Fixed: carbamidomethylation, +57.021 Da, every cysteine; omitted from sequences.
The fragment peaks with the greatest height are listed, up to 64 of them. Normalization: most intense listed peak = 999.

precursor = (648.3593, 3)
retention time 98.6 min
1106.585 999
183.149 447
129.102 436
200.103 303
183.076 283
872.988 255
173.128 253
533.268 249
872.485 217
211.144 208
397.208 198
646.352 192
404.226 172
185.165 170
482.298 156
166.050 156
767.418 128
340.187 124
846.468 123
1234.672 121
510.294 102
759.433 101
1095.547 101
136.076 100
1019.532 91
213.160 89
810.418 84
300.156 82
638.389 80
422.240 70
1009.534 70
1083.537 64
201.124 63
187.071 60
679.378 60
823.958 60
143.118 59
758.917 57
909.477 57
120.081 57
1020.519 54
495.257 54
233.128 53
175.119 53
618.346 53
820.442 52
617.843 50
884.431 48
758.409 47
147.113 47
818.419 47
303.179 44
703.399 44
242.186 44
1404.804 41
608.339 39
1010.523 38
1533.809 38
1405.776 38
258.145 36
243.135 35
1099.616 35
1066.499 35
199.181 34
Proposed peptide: AQPIEGLKPYSLLETAGR
ID confidence: almost certain, 99%
Alternatives: none close
PTMs: none
Matched intensity: 69%
Bond coverage: 13 of 17
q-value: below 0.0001
Observed mass: 1942.056 Da
Order not fixed by the main ion series: A1-Q2, E5-L7, A16-G17
Ions assigned: y(10) 1106.585, PI-CO internal 183.149, b(2) 200.103, b(2)-NH3 183.076, y(16)^2 isotope 872.988, SL-CO internal 173.128, y(5) 533.268, y(16)^2 872.485, PI internal 211.144, PIEG internal 397.208, y(6) 646.352, y(4) 404.226, y(14)^2 767.418, PIE internal 340.187, y(8) 846.468, y(11) 1234.672, PIEGL internal 510.294, y(7) 759.433, imm Y 136.076, IEG internal 300.156, PIEGLK internal 638.389, y(9) 1009.534, SL internal 201.124, EG internal 187.071, y(15)^2 823.958, y(14)-H2O^2 isotope 758.917, y(1) 175.119, y(11)^2 isotope 618.346, y(11)^2 617.843, y(14)-H2O^2 758.409, y(3) 303.179, LK internal 242.186, IE internal 243.135

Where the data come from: Material from Helicobacter cinaedi CCUG 18818 = ATCC BAA-847 was analysed. Conditions of this sample: strain: ATCC BAA-847. enzyme=trypsin. Note that the instrument was Q Exactive HF.